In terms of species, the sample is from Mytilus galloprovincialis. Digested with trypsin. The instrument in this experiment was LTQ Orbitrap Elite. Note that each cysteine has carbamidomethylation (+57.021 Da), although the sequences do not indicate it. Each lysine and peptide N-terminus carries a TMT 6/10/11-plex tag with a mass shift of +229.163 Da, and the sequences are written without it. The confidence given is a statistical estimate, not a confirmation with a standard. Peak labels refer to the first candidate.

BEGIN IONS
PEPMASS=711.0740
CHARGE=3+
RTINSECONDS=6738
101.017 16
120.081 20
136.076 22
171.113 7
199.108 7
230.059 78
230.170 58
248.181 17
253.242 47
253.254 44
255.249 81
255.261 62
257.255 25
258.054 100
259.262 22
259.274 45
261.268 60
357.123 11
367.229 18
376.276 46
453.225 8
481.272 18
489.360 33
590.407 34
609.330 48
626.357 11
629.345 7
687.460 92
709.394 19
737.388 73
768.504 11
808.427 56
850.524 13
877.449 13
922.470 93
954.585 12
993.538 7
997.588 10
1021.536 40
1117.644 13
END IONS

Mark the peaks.
y1 at 376.276, y2 at 489.360, y3 at 590.407, y4 at 687.460, y5 at 850.524, y6 at 997.588, b1 at 367.229, b2 at 481.272, b3 at 609.330, b4 at 737.388, b5 at 808.427, b6 at 922.470, b7 at 1021.536, b6-NH3++ at 453.225, a4 at 709.394, a7 at 993.538, int. PT-CO at 171.113, int. PT at 199.108, immonium F at 120.081, immonium Y at 136.076, cleaved tag at 230.170

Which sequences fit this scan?
- HNQQANVIFYPTLK (prob. 0.99)

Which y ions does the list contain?
y1, y2, y3, y4, y5 and y6.

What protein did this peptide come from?
Chitinase domain-containing protein 1 (MGAL_10B044222, A0A8B6FD61), residues 345 to 358; it is shared, with other genes numbering 1.

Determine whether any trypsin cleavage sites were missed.
No missed sites.